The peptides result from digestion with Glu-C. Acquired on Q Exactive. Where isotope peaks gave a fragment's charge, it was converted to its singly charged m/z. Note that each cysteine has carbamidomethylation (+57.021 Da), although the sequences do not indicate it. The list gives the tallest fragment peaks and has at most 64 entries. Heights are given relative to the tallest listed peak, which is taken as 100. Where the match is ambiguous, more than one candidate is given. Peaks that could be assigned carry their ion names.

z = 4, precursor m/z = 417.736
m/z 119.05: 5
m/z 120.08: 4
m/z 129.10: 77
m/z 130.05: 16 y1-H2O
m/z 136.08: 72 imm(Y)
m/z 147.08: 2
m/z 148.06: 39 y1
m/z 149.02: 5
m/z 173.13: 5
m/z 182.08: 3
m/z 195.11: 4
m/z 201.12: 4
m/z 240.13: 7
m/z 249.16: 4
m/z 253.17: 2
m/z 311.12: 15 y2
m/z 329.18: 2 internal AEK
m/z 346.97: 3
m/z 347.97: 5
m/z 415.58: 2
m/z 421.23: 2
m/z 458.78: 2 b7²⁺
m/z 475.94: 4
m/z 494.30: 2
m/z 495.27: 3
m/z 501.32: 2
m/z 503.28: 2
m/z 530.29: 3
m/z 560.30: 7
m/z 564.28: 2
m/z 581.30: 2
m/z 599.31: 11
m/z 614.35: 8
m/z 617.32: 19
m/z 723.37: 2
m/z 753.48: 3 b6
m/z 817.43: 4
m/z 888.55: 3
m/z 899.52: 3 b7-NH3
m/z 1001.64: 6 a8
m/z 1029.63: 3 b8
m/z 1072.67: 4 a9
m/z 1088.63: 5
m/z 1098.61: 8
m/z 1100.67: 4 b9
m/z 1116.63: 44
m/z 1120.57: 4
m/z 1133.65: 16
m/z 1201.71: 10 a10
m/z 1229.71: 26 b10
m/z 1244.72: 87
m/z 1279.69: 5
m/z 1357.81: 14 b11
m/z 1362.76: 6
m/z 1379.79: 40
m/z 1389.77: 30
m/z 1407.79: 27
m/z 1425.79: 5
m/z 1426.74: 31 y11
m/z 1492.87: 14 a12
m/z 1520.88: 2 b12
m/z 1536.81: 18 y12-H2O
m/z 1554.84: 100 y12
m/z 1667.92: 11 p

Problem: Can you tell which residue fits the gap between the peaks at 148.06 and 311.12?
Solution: Gap 163.06: tyrosine (Y), residue mass 163.06.

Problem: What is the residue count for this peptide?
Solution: Residues: 13.

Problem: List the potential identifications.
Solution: LKQRARYLAEKYE, 99%